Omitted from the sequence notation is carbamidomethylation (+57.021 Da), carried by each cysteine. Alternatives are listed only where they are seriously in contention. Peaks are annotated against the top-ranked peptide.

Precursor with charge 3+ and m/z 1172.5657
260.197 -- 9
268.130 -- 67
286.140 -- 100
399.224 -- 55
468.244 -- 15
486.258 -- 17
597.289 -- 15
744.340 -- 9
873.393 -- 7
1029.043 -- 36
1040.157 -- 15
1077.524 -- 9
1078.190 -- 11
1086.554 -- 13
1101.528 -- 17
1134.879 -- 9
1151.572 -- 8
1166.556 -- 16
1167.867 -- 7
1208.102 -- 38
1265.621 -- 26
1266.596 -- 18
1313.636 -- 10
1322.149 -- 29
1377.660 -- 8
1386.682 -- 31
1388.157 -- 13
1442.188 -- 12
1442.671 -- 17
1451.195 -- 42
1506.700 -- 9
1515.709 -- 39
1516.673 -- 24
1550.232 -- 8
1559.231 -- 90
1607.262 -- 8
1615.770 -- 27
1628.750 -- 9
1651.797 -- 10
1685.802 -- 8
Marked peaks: {"b3": 286.14, "y26^2": 1559.23, "b3-18": 268.13, "b4": 399.22, "y24^2": 1451.20, "y25^2": 1515.71, "y20^2": 1208.10, "y17^2": 1029.04, "y23^2": 1386.68, "y22^2": 1322.15, "y27^2": 1615.77, "y21^2": 1265.62, "b5": 486.26, "y24-17^2": 1442.67, "p-18^3": 1166.56, "b6-18": 597.29, "b5-18": 468.24, "y18^2": 1086.55, "y24-18^2": 1442.19, "y22-17^2": 1313.64, "y29^3": 1134.88, "y2": 260.20, "y27^3": 1077.52, "b28^2": 1628.75, "b7": 744.34, "y25-18^2": 1506.70, "y23-18^2": 1377.66, "y26-18^2": 1550.23, "y27-17^2": 1607.26, "b8": 873.39}
Possible sequences:
1. (ac)-ATALSEEELDNEDYYSLLNVRREASSEELK (0.90)
Modified residues: acetylation on the N-terminus
Elemental formula: C149H235N39O59
Precursor mass error: +4.7 ppm
Intensity explained: 86%
Bond coverage: 12 of 29
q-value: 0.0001
Species: Mus musculus

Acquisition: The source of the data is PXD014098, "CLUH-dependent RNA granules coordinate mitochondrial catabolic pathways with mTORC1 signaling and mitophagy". Origin (species): Mus musculus. Sample details: material: primary hepatocytes; genotype: liver-specific Cluh knockout. The proteins underwent trypsin digestion. The fragmentation method was HCD, and the measurements were made on Q Exactive.